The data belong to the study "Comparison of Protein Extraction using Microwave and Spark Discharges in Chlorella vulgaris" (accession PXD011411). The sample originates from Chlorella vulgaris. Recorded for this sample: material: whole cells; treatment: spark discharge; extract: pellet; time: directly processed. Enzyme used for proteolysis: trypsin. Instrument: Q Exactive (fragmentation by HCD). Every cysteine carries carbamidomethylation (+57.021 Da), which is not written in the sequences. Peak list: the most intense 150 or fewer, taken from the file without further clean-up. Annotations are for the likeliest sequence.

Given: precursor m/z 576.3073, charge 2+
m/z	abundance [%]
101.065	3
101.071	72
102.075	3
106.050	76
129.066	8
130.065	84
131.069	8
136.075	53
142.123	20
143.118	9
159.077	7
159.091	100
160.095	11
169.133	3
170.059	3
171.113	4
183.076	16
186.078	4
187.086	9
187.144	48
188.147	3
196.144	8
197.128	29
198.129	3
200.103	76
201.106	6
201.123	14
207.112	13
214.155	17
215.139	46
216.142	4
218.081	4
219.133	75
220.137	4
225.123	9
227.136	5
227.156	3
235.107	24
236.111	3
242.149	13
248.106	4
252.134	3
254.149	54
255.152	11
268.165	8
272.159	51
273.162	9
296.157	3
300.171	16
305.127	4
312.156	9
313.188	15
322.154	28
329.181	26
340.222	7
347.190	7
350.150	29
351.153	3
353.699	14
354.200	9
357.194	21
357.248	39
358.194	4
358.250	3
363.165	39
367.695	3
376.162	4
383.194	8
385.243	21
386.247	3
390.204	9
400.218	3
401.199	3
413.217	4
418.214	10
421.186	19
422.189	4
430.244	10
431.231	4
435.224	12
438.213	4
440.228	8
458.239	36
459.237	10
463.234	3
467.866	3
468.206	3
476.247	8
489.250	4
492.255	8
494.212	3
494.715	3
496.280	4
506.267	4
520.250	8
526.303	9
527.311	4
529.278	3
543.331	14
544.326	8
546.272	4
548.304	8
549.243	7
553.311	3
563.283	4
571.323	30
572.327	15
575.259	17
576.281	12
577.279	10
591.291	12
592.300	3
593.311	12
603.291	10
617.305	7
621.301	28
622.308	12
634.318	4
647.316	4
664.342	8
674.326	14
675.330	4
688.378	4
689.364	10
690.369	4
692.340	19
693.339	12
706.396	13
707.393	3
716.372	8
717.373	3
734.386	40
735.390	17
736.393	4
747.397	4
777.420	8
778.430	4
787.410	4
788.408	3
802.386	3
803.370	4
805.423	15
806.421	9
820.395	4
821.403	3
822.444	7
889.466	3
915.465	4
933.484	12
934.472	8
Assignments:
y1 106.05
y2 219.13
y3 347.19
b2 215.14
b3 272.16
b4 385.24
b5 571.32
b6 734.39
b7 805.42
b8 933.48
y2-H2O 201.12
y3-H2O 329.18
y4-H2O 400.22
y4-NH3 401.20
y5-H2O 563.28
b2-H2O 197.13
b3-H2O 254.15
b5-H2O 553.31
b6-H2O 716.37
b7-H2O 787.41
b8-H2O 915.47
a2 187.14
a4 357.25
a5 543.33
a6 706.40
int(GL-CO) 143.12
int(TG) 159.08
int(GL) 171.11
int(AQ) 200.10
int(YA-CO) 207.11
int(QL-CO) 214.16
int(YA) 235.11
int(QL) 242.15
int(LW) 300.17
int(AQL) 313.19
int(WY-CO) 322.15
int(WY) 350.15
int(GLW) 357.19
int(YAQ) 363.17
int(WYA) 421.19
int(TGLW) 458.24
int(LWY) 463.23
int(YAQL) 476.25
int(WYAQ) 549.24
immonium Q 101.07
immonium Y 136.08
immonium W 159.09
immonium Q iso1 102.08
immonium W iso1 160.10
a2 iso1 188.15
b2-H2O iso1 198.13
int(AQ) iso1 201.11
b2 iso1 216.14
y2 iso1 220.14
int(YA) iso1 236.11
b3-H2O iso1 255.15
b3 iso1 273.16
int(WY) iso1 351.15
int(GLW) iso1 358.19
a4 iso1 358.25
b4 iso1 386.25
int(WYA) iso1 422.19
b5 iso1 572.33
a6 iso1 707.39
b6-H2O iso1 717.37
b6 iso1 735.39
b6 iso2 736.39
b7-H2O iso1 788.41
b7 iso1 806.42
Proposed peptide: ITGLWYAQLS
Posterior probability: 99%
Formula: C55H82N12O15; Theoretical neutral mass: 1150.6023 Da; Precursor error: -1.9 ppm; Matched intensity: 68%; Backbone bonds with an ion: 8 of 9; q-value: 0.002; Protein match: 33kDa oxygen evolving protein of photosystem II (D9Q98_002581, A0A9D4TTL9); Protein positions: 288-297; Organism: Chlorella vulgaris; Order taken from the database: I1-T2